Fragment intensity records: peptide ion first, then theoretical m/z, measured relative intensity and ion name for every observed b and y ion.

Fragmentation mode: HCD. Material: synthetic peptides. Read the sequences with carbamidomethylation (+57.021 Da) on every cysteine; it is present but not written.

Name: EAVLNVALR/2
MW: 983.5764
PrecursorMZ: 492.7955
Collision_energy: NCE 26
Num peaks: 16
175.119 8 y1
201.087 32 b2
288.203 9 y2
300.155 20 b3
343.221 12 y6++
359.240 41 y3
392.756 9 y7++
413.239 3 b4
458.309 40 y4
527.282 1 b5
572.352 100 y5
626.351 1 b6
685.436 83 y6
697.388 2 b7
784.504 30 y7
855.541 2 y8

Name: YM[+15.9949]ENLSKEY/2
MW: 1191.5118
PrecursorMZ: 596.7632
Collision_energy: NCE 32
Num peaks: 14
182.081 84 y1
311.106 100 b2
439.219 73 y3
440.149 28 b3
506.226 16 b8++
515.232 6 y8++
526.251 75 y4
554.192 31 b4
667.276 31 b5
753.378 40 y6
754.308 9 b6
882.420 84 y7
1011.445 19 b8
1029.456 31 y8

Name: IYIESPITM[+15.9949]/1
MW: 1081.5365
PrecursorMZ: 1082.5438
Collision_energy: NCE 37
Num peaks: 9
166.053 21 y1
267.101 100 y2
277.155 55 b2
380.185 4 y3
390.239 5 b3
477.238 31 y4
519.281 2 b4
564.270 3 y5
703.366 1 b6

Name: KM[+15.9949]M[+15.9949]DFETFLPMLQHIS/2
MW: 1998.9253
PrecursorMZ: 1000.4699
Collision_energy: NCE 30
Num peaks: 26
110.071 71 imm(H)
219.134 4 y2
276.138 11 b2
356.193 79 y3
484.251 17 y4
531.717 5 b8++
538.200 12 b4
588.259 7 b9++
597.336 15 y5
636.786 11 b10++
702.306 5 b11++
728.376 5 y6
758.848 6 b12++
814.311 11 b6
825.429 100 y7
891.407 54 b14++
915.359 5 b7
938.513 18 y8
947.949 38 b15++
1062.427 13 b8
1085.581 8 y9
1175.511 45 b9
1186.629 12 y10
1315.672 7 y11
1462.740 5 y12
1516.688 5 b12